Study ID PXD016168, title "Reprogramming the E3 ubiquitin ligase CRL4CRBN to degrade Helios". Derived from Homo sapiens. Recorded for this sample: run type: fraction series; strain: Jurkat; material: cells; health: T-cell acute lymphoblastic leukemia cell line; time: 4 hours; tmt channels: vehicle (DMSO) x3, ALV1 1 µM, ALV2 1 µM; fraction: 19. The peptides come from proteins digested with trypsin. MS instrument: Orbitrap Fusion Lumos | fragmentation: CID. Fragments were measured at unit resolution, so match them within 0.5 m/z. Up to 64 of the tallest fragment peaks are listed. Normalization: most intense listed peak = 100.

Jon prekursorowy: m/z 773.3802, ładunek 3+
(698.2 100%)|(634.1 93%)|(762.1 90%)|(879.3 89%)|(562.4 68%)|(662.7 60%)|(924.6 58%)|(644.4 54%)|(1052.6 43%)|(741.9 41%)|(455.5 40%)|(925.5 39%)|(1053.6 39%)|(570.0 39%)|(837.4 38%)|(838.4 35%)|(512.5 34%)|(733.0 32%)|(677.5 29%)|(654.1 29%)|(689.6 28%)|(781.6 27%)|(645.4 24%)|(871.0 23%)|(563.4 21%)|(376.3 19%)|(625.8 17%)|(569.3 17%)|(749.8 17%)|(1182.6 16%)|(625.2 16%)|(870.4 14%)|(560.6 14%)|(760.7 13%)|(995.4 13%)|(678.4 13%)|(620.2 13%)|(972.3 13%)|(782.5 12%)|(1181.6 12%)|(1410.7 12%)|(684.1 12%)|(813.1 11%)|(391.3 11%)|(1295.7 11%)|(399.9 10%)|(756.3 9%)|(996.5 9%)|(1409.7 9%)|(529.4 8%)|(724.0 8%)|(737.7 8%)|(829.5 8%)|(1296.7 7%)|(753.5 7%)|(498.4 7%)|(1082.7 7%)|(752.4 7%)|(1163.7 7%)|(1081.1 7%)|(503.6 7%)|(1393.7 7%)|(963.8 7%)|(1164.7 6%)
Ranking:
- (tmt)-SVLDHQNNEGASC(cam)DWK(tmt) (0.99)
Mods: a TMT 6/10/11-plex tag on the N-terminus, carbamidomethylation on C13 and a TMT 6/10/11-plex tag on K16 | Molecular formula: C92[13C]8H154N26[15N]2O33S | Precursor error: +1.1 ppm | Protein's organism: Homo sapiens | Precursor neutral mass: 2317.119 Da
Annotation: {"y1": 376.3, "b5^2": 391.3, "b6^2": 455.5, "y6^2": 498.4, "b7^2": 512.5, "b3": 529.4, "b8-H2O^2": 560.6, "y2": 562.4, "y2 isotope": 563.4, "b8^2": 569.3, "b9^2": 634.1, "b4": 644.4, "b4 isotope": 645.4, "b10^2": 662.7, "y3": 677.5, "y3 isotope": 678.4, "b11^2": 698.2, "a5": 753.5, "b5": 781.6, "b5 isotope": 782.5, "y4": 837.4, "b14^2": 879.3, "y5": 924.6, "y5 isotope": 925.5, "b15^2": 972.3, "y6": 995.4, "y6 isotope": 996.5, "y7": 1052.6, "y8-H2O": 1163.7, "y8": 1181.6, "y9": 1295.7, "y9 isotope": 1296.7, "y10": 1409.7}